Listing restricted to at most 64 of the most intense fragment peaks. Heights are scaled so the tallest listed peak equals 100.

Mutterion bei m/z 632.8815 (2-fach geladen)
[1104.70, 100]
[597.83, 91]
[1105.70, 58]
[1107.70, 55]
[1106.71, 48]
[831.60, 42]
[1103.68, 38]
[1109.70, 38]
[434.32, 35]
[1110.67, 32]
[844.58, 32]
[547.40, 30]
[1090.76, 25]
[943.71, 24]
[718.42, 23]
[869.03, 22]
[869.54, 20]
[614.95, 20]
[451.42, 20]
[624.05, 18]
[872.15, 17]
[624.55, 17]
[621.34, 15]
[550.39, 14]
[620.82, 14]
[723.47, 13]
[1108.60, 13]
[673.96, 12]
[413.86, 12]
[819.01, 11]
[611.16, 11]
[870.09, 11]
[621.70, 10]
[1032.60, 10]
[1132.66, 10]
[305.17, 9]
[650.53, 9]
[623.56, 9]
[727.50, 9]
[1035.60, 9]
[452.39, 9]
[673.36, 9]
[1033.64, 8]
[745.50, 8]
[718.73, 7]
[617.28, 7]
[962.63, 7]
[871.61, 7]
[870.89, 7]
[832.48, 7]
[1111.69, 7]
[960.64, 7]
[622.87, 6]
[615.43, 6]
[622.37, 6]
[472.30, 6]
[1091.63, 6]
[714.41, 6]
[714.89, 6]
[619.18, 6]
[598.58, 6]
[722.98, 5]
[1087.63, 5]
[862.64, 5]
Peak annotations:
621.34: y5
718.42: y6 +P
831.60: y7 +L
434.32: b1 +(+304.21)-E
547.40: b2 +L
745.50: b4 +PT
844.58: b5 +V
943.71: b6 +V
1090.76: b7 +F
305.17: y2-NH3
727.50: b4-H2O
624.05: p-H2O++
832.48: y7 isotope
1091.63: b7 isotope
Suggested sequence: (+304.21)-ELPTVVFR
Confidence in the match: 0.99
Runners-up: none
Calculated monoisotopic mass: 1263.7512 Da | Intensity explained: 24% | Backbone bonds with an ion: 7 of 7 | Source protein: Guanine nucleotide-binding protein-like 3 (GNL3, Q9BVP2) | Residues: 198-205 | Taxon: Homo sapiens | Residues whose order the peaks leave open: none

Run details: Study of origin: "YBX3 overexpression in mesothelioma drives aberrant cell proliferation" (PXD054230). The specimen is from Homo sapiens. Experimental condition: material: cultured cells; extract: OOPS interface (RNA-bound proteins); mixed conditions: mesothelioma patient-derived cell lines 7T, 8T, 13T and healthy primary control cells. The protease used was trypsin. Tandem mass spectra were obtained on Orbitrap Fusion Lumos by means of CID fragmentation. MS2 resolution: low (0.5 m/z tolerance).